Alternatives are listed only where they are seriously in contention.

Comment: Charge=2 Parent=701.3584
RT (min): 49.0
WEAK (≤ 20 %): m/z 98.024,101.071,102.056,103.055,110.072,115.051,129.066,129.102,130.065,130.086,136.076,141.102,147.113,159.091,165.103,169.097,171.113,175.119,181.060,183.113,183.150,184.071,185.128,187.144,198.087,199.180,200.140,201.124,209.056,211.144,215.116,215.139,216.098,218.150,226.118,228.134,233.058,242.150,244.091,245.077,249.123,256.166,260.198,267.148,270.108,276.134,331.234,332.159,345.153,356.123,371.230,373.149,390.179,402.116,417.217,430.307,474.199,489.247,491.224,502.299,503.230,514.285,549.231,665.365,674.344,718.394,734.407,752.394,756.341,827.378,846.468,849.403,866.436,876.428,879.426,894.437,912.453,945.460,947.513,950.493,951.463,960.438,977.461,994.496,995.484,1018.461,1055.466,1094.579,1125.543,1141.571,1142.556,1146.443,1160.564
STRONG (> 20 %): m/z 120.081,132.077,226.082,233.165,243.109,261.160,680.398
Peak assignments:
mz,ion
101.071,imm(Q)
120.081,imm(F)
129.102,y1-H2O
130.086,y1-NH3
136.076,imm(Y)
147.113,y1
233.165,a2
260.198,y2
261.160,b2
371.230,y3-NH3
390.179,int. FQN
502.299,y4
665.365,y5
752.394,y6
849.403,y7-NH3
866.436,y7
977.461,y8-NH3
994.496,y8
1141.571,y9
Proposed peptide: LFFQNSYNQLK
How sure: probable
Alternative assignments: none
Chemical formula: C66H96N16O18; Monoisotopic mass: 1400.7089 Da; Precursor mass error: -4.7 ppm; Explained intensity: 39%; Bonds covered: 8 of 10; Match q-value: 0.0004; Measured neutral mass: 1400.702 Da

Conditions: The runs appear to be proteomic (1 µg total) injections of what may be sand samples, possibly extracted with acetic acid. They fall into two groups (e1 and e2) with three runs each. Proteins were subjected to digestion with trypsin. The data were collected using HCD fragmentation.